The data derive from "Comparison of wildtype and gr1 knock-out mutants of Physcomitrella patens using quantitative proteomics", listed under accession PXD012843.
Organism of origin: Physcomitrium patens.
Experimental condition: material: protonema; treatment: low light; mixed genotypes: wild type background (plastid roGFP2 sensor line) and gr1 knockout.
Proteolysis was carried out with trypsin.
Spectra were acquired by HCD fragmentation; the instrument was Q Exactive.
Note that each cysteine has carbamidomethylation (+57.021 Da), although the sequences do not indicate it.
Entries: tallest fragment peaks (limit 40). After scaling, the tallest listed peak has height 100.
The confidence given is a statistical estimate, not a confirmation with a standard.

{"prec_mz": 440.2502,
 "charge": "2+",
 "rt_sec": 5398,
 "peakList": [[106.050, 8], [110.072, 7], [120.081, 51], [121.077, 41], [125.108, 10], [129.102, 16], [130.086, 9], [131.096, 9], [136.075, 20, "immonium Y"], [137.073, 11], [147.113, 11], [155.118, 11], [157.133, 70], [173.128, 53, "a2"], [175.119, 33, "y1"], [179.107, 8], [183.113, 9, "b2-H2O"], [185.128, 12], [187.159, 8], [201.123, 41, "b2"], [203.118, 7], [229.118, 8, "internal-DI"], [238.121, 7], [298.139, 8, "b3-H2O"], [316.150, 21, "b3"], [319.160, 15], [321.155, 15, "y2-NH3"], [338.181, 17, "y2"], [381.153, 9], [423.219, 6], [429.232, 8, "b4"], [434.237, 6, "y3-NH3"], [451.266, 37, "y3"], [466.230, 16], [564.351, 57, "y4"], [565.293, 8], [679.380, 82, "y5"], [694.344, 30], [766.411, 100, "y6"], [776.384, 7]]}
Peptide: LSDIIYR 99%
Modified residues: none | Formula: C40H66N10O12 | Calculated mass: 878.4862 Da | Backbone bonds with an ion: 6 of 6 | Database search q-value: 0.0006 | Neutral mass: 878.486 Da | Residues the ladder does not order: none